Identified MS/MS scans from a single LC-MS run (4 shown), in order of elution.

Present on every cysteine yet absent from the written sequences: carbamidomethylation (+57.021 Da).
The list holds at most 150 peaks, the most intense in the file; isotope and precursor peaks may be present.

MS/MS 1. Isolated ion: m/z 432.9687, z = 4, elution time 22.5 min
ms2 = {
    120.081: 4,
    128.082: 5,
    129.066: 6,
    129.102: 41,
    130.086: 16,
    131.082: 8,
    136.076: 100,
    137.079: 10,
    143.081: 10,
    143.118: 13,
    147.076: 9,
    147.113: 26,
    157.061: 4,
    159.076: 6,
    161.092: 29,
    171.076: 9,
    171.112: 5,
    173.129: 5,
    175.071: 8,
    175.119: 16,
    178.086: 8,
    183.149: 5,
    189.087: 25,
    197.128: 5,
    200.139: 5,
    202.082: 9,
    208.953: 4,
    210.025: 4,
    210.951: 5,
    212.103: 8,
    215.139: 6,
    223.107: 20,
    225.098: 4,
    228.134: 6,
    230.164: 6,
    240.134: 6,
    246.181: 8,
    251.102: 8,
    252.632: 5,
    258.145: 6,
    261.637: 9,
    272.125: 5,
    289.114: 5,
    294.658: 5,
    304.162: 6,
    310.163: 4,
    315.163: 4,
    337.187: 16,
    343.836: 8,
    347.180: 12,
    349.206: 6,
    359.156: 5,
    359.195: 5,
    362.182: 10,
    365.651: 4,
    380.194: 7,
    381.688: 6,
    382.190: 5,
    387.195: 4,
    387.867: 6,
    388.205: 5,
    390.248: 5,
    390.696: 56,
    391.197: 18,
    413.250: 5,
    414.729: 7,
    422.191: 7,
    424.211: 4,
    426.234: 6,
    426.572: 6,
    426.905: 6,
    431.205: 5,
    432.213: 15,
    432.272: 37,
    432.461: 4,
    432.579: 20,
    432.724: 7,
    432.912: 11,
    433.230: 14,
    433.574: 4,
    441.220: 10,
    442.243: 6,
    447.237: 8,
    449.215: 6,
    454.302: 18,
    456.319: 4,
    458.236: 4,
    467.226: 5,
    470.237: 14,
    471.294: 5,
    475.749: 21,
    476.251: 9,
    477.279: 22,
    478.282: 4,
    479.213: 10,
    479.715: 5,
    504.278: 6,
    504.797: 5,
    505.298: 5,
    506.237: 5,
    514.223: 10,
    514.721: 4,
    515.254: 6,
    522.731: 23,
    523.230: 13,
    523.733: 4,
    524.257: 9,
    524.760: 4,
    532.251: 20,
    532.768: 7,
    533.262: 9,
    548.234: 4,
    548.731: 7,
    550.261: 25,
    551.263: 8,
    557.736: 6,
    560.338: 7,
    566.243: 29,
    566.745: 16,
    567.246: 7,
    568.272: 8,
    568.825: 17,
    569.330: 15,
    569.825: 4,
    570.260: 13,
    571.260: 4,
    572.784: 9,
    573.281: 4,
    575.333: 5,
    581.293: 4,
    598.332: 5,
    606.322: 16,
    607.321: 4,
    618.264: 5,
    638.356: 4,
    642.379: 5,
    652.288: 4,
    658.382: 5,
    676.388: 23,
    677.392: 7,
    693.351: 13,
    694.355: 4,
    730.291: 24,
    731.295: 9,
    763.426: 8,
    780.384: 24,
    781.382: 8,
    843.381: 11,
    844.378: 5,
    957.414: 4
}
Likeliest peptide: ELHSTPNGLSSESSRK
Conf.: 99%
Close rivals: none in contention
Modified residues: none; Mass error: +1.1 ppm
Fragment assignments: y1-H2O 129.10 | y1-NH3 130.09 | y1 147.11 | a2 215.14 | internal GLS-H2O 240.13 | internal GLS 258.15 | y5-H2O++ 294.66 | y6++ 347.18 | b3-H2O 362.18 | b3 380.19 | y7-H2O++ 381.69 | y7-H2O++ 13C 382.19 | y11+++ 387.87 | y11+++ 13C 388.21 | y3 390.25 | y7++ 390.70 | y7++ 13C 391.20 | y8++ 447.24 | b4-H2O 449.22 | b4 467.23 | y9++ 475.75 | y9++ 13C 476.25 | y4 477.28 | y4 13C 478.28 | y10-NH3++ 524.26 | y10-NH3++ 13C 524.76 | y10++ 532.77 | b5-H2O 550.26 | b5-H2O 13C 551.26 | b5 568.27 | y11-NH3++ 572.78 | y11-NH3++ 13C 573.28 | y11++ 581.29 | y5 606.32 | y5 13C 607.32 | y6 693.35 | y6 13C 694.36 | y7 780.38 | y7 13C 781.38

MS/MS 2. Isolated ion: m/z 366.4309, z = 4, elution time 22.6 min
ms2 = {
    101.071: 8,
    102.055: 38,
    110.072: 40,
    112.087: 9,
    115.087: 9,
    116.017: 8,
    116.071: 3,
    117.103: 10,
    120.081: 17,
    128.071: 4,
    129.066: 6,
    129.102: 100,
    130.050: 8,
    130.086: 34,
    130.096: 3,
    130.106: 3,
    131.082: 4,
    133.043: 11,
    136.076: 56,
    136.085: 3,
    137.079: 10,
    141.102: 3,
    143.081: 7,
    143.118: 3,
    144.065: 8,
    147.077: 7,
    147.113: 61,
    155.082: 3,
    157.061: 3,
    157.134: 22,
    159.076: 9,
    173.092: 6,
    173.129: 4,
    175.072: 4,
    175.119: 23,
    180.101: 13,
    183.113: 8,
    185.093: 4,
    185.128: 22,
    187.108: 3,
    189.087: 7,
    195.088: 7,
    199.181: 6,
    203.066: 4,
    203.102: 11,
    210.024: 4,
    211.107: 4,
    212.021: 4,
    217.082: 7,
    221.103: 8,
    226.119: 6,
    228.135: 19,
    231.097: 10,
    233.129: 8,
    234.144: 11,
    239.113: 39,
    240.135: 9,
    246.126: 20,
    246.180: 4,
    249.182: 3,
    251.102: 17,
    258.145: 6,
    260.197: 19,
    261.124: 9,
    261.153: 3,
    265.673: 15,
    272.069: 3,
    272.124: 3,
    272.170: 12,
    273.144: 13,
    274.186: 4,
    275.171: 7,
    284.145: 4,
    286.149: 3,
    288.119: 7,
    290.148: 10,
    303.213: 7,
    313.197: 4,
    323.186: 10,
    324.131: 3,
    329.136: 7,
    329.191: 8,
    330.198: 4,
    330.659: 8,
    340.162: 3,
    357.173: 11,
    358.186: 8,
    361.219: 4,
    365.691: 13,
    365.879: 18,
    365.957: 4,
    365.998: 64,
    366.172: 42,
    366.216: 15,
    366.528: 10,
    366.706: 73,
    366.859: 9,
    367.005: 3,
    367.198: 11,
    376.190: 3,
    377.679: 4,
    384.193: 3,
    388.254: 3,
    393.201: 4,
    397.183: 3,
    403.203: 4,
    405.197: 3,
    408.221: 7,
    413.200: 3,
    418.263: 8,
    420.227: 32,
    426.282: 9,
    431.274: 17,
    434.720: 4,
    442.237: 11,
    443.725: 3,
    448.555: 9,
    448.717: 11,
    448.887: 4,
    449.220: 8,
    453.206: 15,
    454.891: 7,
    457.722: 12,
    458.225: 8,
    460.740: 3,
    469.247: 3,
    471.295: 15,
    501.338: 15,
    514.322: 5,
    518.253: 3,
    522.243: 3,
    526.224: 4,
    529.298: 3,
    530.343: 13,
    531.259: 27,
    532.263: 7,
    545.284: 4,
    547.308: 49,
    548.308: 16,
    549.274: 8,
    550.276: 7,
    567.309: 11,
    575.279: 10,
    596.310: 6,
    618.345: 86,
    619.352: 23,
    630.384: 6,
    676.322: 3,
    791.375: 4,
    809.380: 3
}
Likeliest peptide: THTGEKPYECIK
Conf.: 99%
Close rivals: none in contention
Modified residues: only the fixed ones; Mass error: +1.6 ppm
Fragment assignments: imm. E 102.06 | imm. H 110.07 | y1-H2O 129.10 | y1-NH3 130.09 | imm. C(cam) 133.04 | imm. Y 136.08 | imm. Y 13C 137.08 | y1 147.11 | b2-H2O 221.10 | b2 239.11 | y2 260.20 | internal TGE 288.12 | b3 340.16 | b7++ 376.19 | b4 397.18 | y3-NH3 403.20 | y6++ 405.20 | y3 420.23 | b8-H2O++ 448.72 | b8-H2O++ 13C 449.22 | b8++ 457.72 | b8++ 13C 458.23 | y7++ 469.25 | b9++ 522.24 | b5 526.22 | y4-H2O 531.26 | y4-H2O 13C 532.26 | y4 549.27 | y6-H2O 791.38 | y6 809.38

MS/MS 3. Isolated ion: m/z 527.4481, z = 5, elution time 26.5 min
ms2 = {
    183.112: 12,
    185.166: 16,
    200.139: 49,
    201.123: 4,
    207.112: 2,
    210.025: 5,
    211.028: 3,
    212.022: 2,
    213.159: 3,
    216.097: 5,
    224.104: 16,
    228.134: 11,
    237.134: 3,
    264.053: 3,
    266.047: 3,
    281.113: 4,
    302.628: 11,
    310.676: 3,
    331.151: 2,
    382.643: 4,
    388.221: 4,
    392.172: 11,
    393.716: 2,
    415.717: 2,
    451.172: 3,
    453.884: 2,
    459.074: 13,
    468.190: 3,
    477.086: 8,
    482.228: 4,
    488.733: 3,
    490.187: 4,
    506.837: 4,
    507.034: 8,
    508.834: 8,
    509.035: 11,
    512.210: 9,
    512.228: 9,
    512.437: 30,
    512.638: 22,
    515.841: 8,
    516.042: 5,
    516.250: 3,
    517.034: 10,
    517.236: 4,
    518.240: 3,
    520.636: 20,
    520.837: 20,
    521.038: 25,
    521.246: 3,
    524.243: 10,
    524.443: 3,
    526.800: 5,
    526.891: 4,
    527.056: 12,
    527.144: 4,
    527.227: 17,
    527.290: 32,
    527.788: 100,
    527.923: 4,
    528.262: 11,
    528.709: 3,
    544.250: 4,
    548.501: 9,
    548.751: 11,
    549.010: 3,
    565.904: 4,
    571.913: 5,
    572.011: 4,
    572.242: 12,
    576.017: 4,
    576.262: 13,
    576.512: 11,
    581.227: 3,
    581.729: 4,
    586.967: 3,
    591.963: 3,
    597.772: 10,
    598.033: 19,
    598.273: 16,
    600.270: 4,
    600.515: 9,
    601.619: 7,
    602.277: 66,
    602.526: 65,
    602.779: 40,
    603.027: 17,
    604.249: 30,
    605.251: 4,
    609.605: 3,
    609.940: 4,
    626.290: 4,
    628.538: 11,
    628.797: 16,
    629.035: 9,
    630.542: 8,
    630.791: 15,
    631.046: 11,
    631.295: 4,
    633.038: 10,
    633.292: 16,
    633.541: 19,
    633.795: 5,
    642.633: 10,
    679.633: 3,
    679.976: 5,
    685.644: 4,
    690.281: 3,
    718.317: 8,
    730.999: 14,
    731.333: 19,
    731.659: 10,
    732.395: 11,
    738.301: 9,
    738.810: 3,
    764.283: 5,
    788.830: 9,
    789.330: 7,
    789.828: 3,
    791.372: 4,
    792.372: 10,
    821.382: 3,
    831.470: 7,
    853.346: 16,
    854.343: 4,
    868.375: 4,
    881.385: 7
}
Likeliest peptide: NLSQHQVIHTGEKPYHCPDCGR
Conf.: 99%
Close rivals: none in contention
Modified residues: only the fixed ones; Mass error: +0.7 ppm
Fragment assignments: a2 200.14 | b2 228.13 | y5++ 302.63 | y6++ 382.64 | y3 392.17 | y7++ 451.17 | y14+++ 571.91 | y9++ 581.23 | y9++ 13C 581.73 | y5 604.25 | y5 13C 605.25 | y15+++ 609.61 | y15+++ 13C 609.94 | y16+++ 642.63 | y18+++ 731.00 | y18+++ 13C 731.33 | y12++ 738.30 | y12++ 13C 738.81 | y6 764.28 | y13++ 788.83 | y13++ 13C 789.33 | y13++ 13C2 789.83

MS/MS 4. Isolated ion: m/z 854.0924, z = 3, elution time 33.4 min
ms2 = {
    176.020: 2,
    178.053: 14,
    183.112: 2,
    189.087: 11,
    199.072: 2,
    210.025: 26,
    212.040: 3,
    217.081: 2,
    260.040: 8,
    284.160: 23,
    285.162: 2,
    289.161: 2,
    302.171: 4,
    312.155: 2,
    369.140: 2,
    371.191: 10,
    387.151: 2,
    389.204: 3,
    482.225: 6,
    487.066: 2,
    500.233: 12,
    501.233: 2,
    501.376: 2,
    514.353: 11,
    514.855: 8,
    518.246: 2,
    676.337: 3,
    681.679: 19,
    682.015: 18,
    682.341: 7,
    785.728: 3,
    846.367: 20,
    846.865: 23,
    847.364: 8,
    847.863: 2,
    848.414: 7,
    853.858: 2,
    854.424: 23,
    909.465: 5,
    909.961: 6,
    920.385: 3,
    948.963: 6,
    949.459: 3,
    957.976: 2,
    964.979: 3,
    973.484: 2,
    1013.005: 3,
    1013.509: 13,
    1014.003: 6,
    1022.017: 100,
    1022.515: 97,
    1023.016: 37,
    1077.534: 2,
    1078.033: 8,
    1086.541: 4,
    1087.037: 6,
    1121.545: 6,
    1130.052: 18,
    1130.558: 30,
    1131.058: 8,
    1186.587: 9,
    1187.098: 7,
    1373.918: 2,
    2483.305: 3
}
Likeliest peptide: STLSEPQNNSAEGNSHKYDILKK
Conf.: 90%
Close rivals: none in contention
Modified residues: none; Mass error: -0.4 ppm
Fragment assignments: b2 189.09 | internal SE-H2O 199.07 | internal SE 217.08 | b3-H2O 284.16 | b3-H2O 13C 285.16 | b3 302.17 | b4-H2O 371.19 | b4 389.20 | b5-H2O 500.23 | b5-H2O 13C 501.23 | y4 501.38 | b5 518.25 | precursor-NH3+++ 848.41 | y16++ 909.47 | y16++ 13C 909.96 | y17-NH3++ 964.98 | y17++ 973.48 | y18-H2O++ 1013.01 | y18-NH3++ 1013.51 | y18-NH3++ 13C 1014.00 | y18++ 1022.02 | y18++ 13C 1022.52 | y18++ 13C2 1023.02 | y19-H2O++ 1077.53 | y19-NH3++ 1078.03 | y19++ 1086.54 | y19++ 13C 1087.04 | y20-NH3++ 1121.55 | y20++ 1130.05 | y20++ 13C 1130.56 | y20++ 13C2 1131.06 | y21++ 1186.59 | y21++ 13C 1187.10

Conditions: Source species: Homo sapiens. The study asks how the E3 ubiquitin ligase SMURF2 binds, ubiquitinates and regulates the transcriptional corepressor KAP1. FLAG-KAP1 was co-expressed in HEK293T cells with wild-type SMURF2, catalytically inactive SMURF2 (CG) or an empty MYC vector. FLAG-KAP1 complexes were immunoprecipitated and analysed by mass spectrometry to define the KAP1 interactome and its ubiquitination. Recorded for this sample: strain: HEK293T; material: cells; genotype: FLAG-KAP1 overexpression. The proteins underwent trypsin digestion. These are HCD spectra acquired on Q Exactive.